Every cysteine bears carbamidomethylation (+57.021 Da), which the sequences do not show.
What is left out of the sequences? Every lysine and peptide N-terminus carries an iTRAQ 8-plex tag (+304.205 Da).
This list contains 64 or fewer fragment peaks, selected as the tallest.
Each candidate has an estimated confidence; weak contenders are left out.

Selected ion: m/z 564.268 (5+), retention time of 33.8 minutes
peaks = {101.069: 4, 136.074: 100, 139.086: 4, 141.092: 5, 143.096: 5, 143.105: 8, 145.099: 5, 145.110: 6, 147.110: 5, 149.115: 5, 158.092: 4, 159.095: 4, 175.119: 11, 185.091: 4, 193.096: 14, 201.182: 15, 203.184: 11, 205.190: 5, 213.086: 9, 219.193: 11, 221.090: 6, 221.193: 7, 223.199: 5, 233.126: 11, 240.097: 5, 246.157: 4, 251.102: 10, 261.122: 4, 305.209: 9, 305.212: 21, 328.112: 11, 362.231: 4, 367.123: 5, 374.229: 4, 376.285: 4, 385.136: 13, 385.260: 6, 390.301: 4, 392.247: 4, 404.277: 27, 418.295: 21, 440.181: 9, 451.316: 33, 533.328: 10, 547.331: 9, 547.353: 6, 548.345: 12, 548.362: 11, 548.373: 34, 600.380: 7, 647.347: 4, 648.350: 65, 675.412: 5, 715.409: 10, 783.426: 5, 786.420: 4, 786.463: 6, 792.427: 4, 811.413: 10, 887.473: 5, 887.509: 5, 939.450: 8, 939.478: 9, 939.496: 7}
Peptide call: VEDYQPYPDDGMGYGDYPK (confidence 0.90)
Calculated monoisotopic mass: 2816.3101 Da
Share of listed intensity explained: 56%
Bonds covered: 7 of 18
Assigned peaks:
* 451.316 = y1
* 548.373 = y2
* 404.277 = b1
* 533.328 = b2
* 648.350 = b3
* 811.413 = b4
* 939.478 = b5
* 376.285 = a1
* 185.091 = int. PD-CO
* 193.096 = int. GY-CO
* 213.086 = int. PD
* 221.090 = int. GY
* 233.126 = int. PY-CO
* 261.122 = int. PY
* 328.112 = int. PDD
* 385.136 = int. PDDG
* 101.069 = imm(Q)
* 136.074 = imm(Y)
* 305.212 = whole tag

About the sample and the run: The material is from Felis catus. The protease here was trypsin. MS instrument: TripleTOF 5600.